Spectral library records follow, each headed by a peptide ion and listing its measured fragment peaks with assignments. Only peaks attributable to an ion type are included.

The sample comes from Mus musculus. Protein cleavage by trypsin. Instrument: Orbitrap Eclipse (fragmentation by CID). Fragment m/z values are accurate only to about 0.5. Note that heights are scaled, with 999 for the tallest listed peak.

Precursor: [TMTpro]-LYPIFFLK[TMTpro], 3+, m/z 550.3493
396.49 85 b4 2+
418.36 40 b1
429.80 220 y4 2+
451.48 999 y1
452.48 108 y1 isotope
469.92 857 b5 2+
535.02 87 y6 2+
564.36 348 y2
599.97 833 b7 2+
791.57 229 b4
792.67 59 b4 isotope
938.58 437 b5
939.42 79 b5 isotope
1085.61 72 b6
Match confidence: 0.99

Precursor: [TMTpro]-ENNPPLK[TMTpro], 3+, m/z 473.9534
331.37 649 y3 2+
380.22 266 b4 2+ or y4 2+
419.99 116 b5-H2O 2+
428.97 584 b5 2+
433.36 147 y1-H2O
451.42 999 y1
468.04 358 precursor-H2O 3+
546.51 155 y2-H2O
564.53 199 y2
661.49 150 y3
741.45 92 b4-H2O or y4-NH3
759.44 404 b4
760.45 77 b4 isotope
Match confidence: 0.85

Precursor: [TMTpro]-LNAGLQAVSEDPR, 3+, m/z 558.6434
272.20 211 y2
387.37 354 y3 or y7 2+
451.45 282 y8 2+ or b6 2+
486.99 999 b7 2+
516.48 184 y4
532.51 26 b2
536.53 915 y10 2+ or b8 2+
571.02 37 b9-H2O 2+
580.03 189 b9 2+
603.48 468 y5 or b3
635.40 66 b10-H2O 2+
644.48 32 b10 2+
660.42 148 b4
661.29 25 b4 isotope
693.08 68 b11-H2O 2+
702.41 426 y6
773.49 264 y7 or b5
901.54 108 y8 or b6
972.56 35 b7
Match confidence: 0.99

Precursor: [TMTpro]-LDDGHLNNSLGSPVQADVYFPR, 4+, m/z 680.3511
272.14 152 y2
419.39 565 y3
498.36 192 y8 2+
582.58 981 y4
596.65 522 y10 2+
636.06 310 b9 2+
668.65 143 y12 2+
692.29 102 b10 2+
721.18 322 b11 2+
764.46 981 b12 2+
796.50 472 y6
853.59 108 b14-H2O 2+
862.74 999 b14 2+
867.50 446 y7
868.51 232 y7 isotope
926.68 187 b15 2+
962.24 91 b16 2+
995.56 350 y8
996.53 161 y8 isotope
1019.77 640 b17 2+
1069.31 247 b18 2+
Match confidence: 0.99